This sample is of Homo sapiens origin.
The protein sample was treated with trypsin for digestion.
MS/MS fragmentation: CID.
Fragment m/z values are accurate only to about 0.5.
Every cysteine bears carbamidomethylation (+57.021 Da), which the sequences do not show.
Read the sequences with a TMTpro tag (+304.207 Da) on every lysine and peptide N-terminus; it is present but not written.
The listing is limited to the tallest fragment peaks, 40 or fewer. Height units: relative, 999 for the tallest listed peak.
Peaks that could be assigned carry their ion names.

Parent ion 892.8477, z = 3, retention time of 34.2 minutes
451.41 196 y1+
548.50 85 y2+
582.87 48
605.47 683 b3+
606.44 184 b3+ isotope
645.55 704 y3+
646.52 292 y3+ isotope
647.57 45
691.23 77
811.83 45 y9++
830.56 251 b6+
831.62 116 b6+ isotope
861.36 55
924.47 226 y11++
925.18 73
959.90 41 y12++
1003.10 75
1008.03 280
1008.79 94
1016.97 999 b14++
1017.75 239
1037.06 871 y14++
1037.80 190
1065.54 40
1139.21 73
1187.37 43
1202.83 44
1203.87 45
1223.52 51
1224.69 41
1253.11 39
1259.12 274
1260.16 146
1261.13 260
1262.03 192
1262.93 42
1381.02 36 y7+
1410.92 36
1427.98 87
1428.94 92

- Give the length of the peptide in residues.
  A total of 17 residues.

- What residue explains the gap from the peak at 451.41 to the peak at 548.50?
  The two peaks differ by 97.09; this matches proline (P), residue mass 97.05.

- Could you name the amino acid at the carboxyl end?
  Lysine, K.

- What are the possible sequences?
  GQDPGAPQLQSESKPPK, 0.99

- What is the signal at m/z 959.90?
  Ion: y12++. m/z: 959.90. Corresponds to the last 12 residues (APQLQSESKPPK), charge 2+.

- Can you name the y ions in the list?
  y1, y2, y3, y7, y9, y11, y12 and y14.